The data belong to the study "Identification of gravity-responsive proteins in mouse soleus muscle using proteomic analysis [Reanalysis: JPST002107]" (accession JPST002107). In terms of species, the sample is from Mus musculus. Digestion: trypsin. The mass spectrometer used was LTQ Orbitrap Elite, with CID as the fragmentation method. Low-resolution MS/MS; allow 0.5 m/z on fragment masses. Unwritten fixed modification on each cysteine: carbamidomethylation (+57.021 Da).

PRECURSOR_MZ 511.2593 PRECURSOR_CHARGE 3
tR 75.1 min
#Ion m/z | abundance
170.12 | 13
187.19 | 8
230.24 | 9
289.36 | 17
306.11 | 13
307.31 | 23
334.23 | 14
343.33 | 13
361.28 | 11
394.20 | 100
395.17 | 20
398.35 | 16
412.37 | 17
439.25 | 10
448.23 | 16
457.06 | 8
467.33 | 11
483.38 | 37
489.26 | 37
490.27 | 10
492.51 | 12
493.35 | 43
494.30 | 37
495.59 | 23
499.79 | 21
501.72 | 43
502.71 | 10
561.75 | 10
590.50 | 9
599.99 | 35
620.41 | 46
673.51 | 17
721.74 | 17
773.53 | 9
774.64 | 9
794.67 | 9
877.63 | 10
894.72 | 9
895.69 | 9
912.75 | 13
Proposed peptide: WFDKSFTLISCK 0.99
Modified residues: only the fixed ones; Formula: C72H106N16O19S; Matched intensity: 36%; Backbone bonds with an ion: 6 of 11; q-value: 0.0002; Source protein: Carnitine O-palmitoyltransferase 1, muscle isoform (Cpt1b, Q924X2); Residues: 452-463; Protein's organism: Mus musculus; Precursor neutral mass: 1530.756 Da
Annotated peaks: [(307.31, "y2 +CK"), (394.20, "y3 +S"), (620.41, "y5 +LI"), (361.28, "y6²⁺ +T"), (599.99, "y10²⁺"), (673.51, "y11²⁺ +F"), (334.23, "b2 +WF"), (457.06, "b7²⁺"), (289.36, "b4²⁺ or y2-H2O"), (395.17, "y3+i")]